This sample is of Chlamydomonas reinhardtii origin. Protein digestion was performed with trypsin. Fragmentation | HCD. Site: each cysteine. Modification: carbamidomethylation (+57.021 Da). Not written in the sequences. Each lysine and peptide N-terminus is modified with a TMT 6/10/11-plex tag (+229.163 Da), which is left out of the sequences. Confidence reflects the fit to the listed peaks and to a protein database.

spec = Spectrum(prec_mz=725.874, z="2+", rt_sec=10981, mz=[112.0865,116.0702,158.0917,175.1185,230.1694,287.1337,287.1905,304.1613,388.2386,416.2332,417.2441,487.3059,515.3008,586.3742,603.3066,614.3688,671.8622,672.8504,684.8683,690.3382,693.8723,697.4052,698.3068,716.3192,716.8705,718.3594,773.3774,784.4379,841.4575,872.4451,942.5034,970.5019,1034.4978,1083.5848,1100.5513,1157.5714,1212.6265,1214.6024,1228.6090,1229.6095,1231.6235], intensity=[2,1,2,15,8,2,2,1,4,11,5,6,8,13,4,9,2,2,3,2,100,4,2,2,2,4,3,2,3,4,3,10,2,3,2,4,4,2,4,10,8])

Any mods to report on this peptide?
Yes, namely oxidation on M5.

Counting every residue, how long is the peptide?
Number of residues: 11.

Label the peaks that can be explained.
175.1185 [y1 +R]; 304.1613 [y2 +E]; 417.2441 [y3 +L]; 603.3066 [y5 +GE]; 690.3382 [y6 +S]; 287.1905 [b1 +G]; 416.2332 [b2 +E]; 515.3008 [b3 +V]; 614.3688 [b4 +V]; 1034.4978 [b8]; 158.0917 [y1-17]; 287.1337 [y2-17]; 773.3774 [y7-64]; 872.4451 [y8-64]; 1100.5513 [y10-64]; 697.4052 [b5-64]; 784.4379 [b6-64]; 841.4575 [b7-64]; 970.5019 [b8-64]; 1083.5848 [b9-64]; 1212.6265 [b10-64]; 388.2386 [a2]; 487.3059 [a3]; 586.3742 [a4]; 693.8723 [precursor-64^2]; 716.8705 [precursor-18^2]; 112.0865 [immonium R-17]; 230.1694 [intact tag]

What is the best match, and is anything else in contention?
GEVVM[Oxidation]SGELER
Confidence: secure, 99%

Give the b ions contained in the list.
b1, b2, b3, b4 and b8.